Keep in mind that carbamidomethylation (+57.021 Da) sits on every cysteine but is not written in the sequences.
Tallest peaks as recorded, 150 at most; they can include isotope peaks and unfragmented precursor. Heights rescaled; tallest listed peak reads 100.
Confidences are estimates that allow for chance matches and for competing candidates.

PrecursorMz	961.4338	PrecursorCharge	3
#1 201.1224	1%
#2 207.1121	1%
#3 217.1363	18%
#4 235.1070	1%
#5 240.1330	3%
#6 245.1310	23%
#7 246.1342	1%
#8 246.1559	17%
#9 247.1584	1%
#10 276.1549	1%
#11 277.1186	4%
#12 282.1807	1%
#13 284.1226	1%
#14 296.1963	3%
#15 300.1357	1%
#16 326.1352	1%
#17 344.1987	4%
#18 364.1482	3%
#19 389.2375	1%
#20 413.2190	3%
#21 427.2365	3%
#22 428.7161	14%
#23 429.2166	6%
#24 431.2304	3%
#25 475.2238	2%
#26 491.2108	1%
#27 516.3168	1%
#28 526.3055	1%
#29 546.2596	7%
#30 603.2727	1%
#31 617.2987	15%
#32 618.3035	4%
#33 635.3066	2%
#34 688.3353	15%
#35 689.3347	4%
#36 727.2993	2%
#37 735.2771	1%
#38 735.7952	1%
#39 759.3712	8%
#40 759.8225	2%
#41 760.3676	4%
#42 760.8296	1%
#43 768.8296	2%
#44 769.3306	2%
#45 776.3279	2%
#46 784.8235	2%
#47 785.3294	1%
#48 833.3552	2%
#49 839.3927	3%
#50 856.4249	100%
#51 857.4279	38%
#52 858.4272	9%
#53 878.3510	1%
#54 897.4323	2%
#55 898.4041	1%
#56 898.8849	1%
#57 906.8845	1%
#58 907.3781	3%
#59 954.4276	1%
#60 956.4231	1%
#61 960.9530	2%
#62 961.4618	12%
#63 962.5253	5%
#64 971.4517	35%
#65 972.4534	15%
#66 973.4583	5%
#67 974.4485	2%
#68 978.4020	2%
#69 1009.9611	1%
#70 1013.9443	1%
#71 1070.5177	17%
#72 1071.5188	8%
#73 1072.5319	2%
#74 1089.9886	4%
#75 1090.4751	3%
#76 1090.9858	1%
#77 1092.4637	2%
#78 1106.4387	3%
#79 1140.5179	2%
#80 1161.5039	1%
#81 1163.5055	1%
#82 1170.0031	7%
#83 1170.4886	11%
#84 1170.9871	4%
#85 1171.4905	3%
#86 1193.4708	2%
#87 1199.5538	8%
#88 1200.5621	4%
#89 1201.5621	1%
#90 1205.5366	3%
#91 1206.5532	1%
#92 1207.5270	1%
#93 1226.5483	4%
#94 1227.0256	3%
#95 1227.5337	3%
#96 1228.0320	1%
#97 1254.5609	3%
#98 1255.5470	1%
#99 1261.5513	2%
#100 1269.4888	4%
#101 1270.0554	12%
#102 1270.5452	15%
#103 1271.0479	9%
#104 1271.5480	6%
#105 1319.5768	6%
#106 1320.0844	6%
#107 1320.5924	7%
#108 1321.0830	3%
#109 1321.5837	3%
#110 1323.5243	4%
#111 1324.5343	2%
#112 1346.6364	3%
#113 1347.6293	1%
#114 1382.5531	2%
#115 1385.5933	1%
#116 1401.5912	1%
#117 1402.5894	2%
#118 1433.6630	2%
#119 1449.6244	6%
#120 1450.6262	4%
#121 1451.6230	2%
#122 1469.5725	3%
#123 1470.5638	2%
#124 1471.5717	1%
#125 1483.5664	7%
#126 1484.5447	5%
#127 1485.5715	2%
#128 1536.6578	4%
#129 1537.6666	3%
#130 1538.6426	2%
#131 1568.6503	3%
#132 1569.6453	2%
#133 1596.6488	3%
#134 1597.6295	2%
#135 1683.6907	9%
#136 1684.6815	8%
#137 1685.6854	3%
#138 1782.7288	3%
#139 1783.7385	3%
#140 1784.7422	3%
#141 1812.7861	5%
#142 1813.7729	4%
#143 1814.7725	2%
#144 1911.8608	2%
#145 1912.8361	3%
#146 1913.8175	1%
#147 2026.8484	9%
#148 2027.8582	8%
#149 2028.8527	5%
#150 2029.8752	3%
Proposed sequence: LMVSLCCANRDESFEVDPAAAANDAR
Chance of being right: 99%
Precursor error: +0.1 ppm
Assigned peaks:
internal SL	201.1224
internal SF-CO	207.1121
a2	217.1363
internal SF	235.1070
internal PAA	240.1330
b2	245.1310
b2 isotope	246.1342
y2	246.1559
y2 isotope	247.1584
internal FE	277.1186
internal DPA	284.1226
b3	344.1987
internal ESF	364.1482
b4-H2O	413.2190
y9++	428.7161
y9++ isotope	429.2166
b4	431.2304
y4	475.2238
internal FEVD	491.2108
b5-H2O	526.3055
y5	546.2596
b10++	603.2727
y6	617.2987
y6 isotope	618.3035
y7	688.3353
y7 isotope	689.3347
y8	759.3712
b13-H2O++	759.8225
y8 isotope	760.3676
b13++	768.8296
b13++ isotope	769.3306
b14-H2O++	833.3552
y9-NH3	839.3927
y9	856.4249
y9 isotope	857.4279
y9 2nd isotope	858.4272
b15++	906.8845
y10-NH3	954.4276
b16++	956.4231
y10	971.4517
y10 isotope	972.4534
y10 2nd isotope	973.4583
y18++	974.4485
y19++	1009.9611
b17++	1013.9443
y11	1070.5177
y11 isotope	1071.5188
y20++	1089.9886
y21++	1170.0031
y12	1199.5538
y12 isotope	1200.5621
y12 2nd isotope	1201.5621
b10	1205.5366
y22++	1226.5483
b23++	1261.5513
y23++	1270.0554
y24++	1319.5768
y24++ isotope	1320.0844
y24++ 2nd isotope	1320.5924
y24++ 3rd isotope	1321.0830
y13	1346.6364
y13 isotope	1347.6293
y14	1433.6630
b12	1449.6244
b12 isotope	1450.6262
b12 2nd isotope	1451.6230
b13	1536.6578
b13 isotope	1537.6666
b15	1812.7861
b16	1911.8608
b17	2026.8484
b17 isotope	2027.8582
b17 2nd isotope	2028.8527
Probably mixed in: LGYDAM(+15.99)NNEYVDMIEK (2+), giving y2 276.1549, y3 389.2375, y5 635.3066, y7 897.4323, y9 1140.5179, y10 1254.5609, y11 1401.5912

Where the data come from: Derived from Nasonia vitripennis. Protein cleavage by trypsin. The spectra were recorded on Q Exactive HF.